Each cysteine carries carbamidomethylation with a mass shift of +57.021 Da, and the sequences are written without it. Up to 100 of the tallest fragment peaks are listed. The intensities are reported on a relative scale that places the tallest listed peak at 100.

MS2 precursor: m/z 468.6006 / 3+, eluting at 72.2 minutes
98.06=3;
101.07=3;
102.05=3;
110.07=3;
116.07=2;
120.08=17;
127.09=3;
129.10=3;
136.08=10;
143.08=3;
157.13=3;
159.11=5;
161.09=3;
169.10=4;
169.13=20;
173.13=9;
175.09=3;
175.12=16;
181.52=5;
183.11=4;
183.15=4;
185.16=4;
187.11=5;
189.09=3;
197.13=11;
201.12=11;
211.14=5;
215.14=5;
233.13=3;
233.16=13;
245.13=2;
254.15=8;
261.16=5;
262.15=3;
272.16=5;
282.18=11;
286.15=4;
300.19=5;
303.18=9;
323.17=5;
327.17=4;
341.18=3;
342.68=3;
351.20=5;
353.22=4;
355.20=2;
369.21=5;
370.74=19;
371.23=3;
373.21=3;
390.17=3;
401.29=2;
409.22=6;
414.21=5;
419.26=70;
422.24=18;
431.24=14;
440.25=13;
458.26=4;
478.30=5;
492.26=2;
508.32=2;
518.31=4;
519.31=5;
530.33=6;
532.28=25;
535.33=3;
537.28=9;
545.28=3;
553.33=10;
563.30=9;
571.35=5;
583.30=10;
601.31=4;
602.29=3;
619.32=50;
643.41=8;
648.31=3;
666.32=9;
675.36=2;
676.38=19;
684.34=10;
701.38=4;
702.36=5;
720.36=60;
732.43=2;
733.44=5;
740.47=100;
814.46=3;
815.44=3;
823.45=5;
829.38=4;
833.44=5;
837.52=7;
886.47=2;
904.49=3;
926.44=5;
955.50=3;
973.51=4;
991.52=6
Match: LSVLSAITSTQQR
Confidence: secure, 99%
Alternatives: -
Monoisotopic mass: 1402.7780 Da | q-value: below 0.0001 | Protein match: Eukaryotic peptide chain release factor subunit 1 (TGME49_304710, A0A125YSN1) | Residues the ladder does not order: L1-S2
What each peak is:
mz,ion
720.36,y6
619.32,y5
532.28,y4
175.12,y1
431.24,y3
282.18,b3-H2O
201.12,b2
553.33,b6-H2O
173.13,a2
303.18,y2
254.15,int LSA-H2O
991.52,y9
833.44,y7
702.36,y6-H2O
300.19,b3
272.16,int LSA
414.21,y3-NH3
571.35,b6
973.51,y9-H2O
286.15,y2-NH3
183.11,b2-H2O
601.31,y5-H2O
815.44,y7-H2O
904.49,y8
101.07,Q immonium
373.21,int SAIT
371.23,int VLSA
602.29,y5-NH3
886.47,y8-H2O
Probably co-isolated: APIPVPYEQFSR, charge 3, m/z 468.58; its peaks: b2 169.10, y2 262.15, y3 409.22, b5 478.30, y4 537.28, y5 666.32, y6 829.38, y7 926.44

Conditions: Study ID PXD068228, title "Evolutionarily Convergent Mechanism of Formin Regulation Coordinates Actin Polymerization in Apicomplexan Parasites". Species: Toxoplasma gondii ME49. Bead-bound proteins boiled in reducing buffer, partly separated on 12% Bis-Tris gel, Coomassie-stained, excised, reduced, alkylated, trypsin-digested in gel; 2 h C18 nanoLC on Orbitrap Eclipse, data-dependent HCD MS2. Experimental condition: strain: ME49; extract: in-gel tryptic digest. Digestion of the proteins employed trypsin. Acquisition instrument: Orbitrap Eclipse.